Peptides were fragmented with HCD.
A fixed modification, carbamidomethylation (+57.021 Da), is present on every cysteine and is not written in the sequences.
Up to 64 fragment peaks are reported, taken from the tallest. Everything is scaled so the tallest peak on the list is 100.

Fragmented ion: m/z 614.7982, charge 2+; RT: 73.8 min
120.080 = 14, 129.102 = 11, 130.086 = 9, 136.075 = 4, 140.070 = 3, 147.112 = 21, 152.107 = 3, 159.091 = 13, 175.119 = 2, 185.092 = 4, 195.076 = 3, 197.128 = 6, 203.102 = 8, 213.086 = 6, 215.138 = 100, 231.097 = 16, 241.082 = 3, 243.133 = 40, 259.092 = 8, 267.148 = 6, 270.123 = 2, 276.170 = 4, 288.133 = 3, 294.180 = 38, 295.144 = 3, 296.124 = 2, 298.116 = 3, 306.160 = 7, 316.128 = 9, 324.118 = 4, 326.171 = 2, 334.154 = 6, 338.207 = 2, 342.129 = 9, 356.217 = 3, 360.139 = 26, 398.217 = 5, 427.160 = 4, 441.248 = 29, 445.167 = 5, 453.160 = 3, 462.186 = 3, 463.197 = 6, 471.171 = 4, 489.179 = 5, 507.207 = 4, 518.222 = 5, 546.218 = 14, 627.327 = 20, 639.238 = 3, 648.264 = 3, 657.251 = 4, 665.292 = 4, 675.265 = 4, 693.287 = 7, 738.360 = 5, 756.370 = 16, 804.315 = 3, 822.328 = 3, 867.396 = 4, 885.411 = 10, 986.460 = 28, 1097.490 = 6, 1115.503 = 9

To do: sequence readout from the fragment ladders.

With a charge of 2+, the precursor at m/z 614.7982 amounts to 1227.582 Da as a neutral molecule.

y series, read from the C-terminus, starting from water plus a proton (19.018):
y1 147.112: +128.094 = K
y2 294.180: +147.068 = F
y3 441.248: +147.068 = F
y4 627.327: +186.079 = W
y5 756.370: +129.043 = E
y6 885.411: +129.041 = E
y7 986.460: +101.049 = T
y8 1115.503: +129.043 = E
From the final y ion to the full peptide (MH+): 113.09 = L/I

The peptide comes out as LETEEWFFK, calculated mass 1227.581 Da. These steps cannot tell L from I.

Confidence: 99%
Fragment assignments:
  147.11 y1+
  294.18 y2+
  441.25 y3+
  627.33 y4+
  756.37 y5+
  885.41 y6+
  986.46 y7+
  1115.50 y8+
  243.13 b2+
  129.10 y1-H2O+
  130.09 y1-NH3+
  276.17 y2-H2O+
  738.36 y5-H2O+
  867.40 y6-H2O+
  1097.49 y8-H2O+
  326.17 b3-H2O+
  215.14 a2+
  203.10 internal ET-CO
  213.09 internal ET-H2O
  231.10 internal ET
  241.08 internal EE-H2O
  259.09 internal EE
  267.15 internal FF-CO
  288.13 internal EW-CO
  295.14 internal FF
  298.12 internal EW-H2O
  306.16 internal WF-CO
  316.13 internal EW
  334.15 internal WF
  342.13 internal ETE-H2O
  360.14 internal ETE
  463.20 internal EWF
  489.18 internal ETEE
  546.22 internal TEEW
  120.08 imm. F
  159.09 imm. W